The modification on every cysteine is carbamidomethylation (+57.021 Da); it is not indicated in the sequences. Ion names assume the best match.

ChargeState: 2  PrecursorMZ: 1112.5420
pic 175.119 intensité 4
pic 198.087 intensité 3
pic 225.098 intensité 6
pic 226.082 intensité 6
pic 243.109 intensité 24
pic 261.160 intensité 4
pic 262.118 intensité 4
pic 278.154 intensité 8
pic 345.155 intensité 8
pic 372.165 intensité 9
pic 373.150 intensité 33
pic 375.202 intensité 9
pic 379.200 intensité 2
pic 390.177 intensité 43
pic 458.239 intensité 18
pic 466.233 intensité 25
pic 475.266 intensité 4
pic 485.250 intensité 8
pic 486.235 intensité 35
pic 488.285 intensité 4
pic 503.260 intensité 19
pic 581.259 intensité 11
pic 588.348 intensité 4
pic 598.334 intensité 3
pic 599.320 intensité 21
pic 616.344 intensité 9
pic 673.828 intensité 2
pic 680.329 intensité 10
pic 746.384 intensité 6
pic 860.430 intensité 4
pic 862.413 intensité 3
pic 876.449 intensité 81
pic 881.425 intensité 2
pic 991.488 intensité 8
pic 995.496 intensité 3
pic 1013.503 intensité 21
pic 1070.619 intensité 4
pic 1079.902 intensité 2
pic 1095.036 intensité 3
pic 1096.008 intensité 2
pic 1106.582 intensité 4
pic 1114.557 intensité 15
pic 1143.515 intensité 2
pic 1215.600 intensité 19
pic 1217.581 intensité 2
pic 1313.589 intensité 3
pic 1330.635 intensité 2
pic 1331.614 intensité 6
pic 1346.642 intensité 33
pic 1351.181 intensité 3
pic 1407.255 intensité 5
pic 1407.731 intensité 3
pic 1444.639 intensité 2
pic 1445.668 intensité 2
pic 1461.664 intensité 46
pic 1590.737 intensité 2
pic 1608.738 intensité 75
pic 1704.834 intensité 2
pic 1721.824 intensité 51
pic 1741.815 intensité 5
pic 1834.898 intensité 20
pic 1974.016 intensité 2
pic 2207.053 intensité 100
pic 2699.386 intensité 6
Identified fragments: 278.154 is y2 | 379.200 is y3 | 466.233 is y4 | 581.259 is y5 | 680.329 is y6 | 876.449 is y8 | 1013.503 is y9 | 1114.557 is y10 | 1215.600 is y11 | 1346.642 is y12 | 673.828 is y12(2+) | 1461.664 is y13 | 1608.738 is y14 | 1721.824 is y15 | 1834.898 is y16 | 991.488 is y17(2+) | 243.109 is b2 | 390.177 is b3 | 503.260 is b4 | 616.344 is b5 | 995.496 is y9-18 | 1444.639 is y13-17 | 1590.737 is y14-18 | 225.098 is b2-18 | 226.082 is b2-17 | 372.165 is b3-18 | 373.150 is b3-17 | 485.250 is b4-18 | 486.235 is b4-17 | 598.334 is b5-18 | 599.320 is b5-17 | 746.384 is b6-17 | 860.430 is b7-18 | 1330.635 is b11-18 | 1331.614 is b11-17 | 1741.815 is b15-17 | 475.266 is a4 | 588.348 is a5 | 261.160 is int FL | 262.118 is int NF | 375.202 is int NFL | 488.285 is int NFLL
Peptide call: QNFLLFDMTTHPVVDSTMK, 0.99
PTMs: none
Formula: C99H154N24O30S2
Precursor mass error: -0.4 ppm
Backbone bonds with an ion: 15 of 18
Protein match: Golgi phosphoprotein 3 (NEMVEDRAFT_v1g181456, A7RSE7)
Neutral mass: 2223.069 Da
Order not shown by the fragments: Q1-N2, P12-V13, M18-K19

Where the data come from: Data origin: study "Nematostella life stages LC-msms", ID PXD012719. The analysed material came from Nematostella vectensis. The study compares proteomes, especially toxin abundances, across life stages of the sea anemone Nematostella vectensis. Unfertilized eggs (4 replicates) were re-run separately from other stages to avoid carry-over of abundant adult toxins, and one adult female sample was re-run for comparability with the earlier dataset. Digestion: trypsin. The mass spectrometer used for acquisition was Q Exactive. Fragment peaks have been charge-reduced to 1+ wherever their charge could be determined.